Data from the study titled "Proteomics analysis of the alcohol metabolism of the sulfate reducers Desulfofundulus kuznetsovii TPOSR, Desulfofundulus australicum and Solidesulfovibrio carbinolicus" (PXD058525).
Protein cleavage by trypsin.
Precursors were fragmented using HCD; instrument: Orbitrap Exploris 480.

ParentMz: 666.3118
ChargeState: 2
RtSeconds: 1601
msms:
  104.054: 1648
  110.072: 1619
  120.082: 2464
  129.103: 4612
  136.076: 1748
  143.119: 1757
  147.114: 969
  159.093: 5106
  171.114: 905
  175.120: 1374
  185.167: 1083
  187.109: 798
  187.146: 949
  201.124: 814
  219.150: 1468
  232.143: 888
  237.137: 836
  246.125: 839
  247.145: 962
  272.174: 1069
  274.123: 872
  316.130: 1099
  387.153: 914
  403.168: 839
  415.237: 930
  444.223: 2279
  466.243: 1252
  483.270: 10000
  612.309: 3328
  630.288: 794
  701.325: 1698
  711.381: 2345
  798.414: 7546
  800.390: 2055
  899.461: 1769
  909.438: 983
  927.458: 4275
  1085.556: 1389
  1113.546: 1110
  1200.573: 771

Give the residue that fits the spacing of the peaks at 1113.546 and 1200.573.
Taking the difference yields 87.027, in agreement with serine (S), residue mass 87.032.

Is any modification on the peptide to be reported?
None to report.

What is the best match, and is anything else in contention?
MSWESVEPPNR
Confidence in the match: 99%

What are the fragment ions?
- 175.120: y1 +R
- 483.270: y4 +PPN
- 612.309: y5 +E
- 711.381: y6 +V
- 798.414: y7 +S
- 927.458: y8 +E
- 1113.546: y9 +W
- 1200.573: y10 +S
- 466.243: y4-NH3
- 387.153: b3-H2O
- 187.109: SV internal
- 316.130: WE internal
- 104.054: imm M
- 159.093: imm W

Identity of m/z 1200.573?
The ion observed at m/z 1200.573 is y10. It represents the last 10 residues (SWESVEPPNR), charge 1+.

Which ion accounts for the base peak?
The peak at m/z 483.270 is the ion y4, which here means the last 4 residues (PPNR), charge 1+.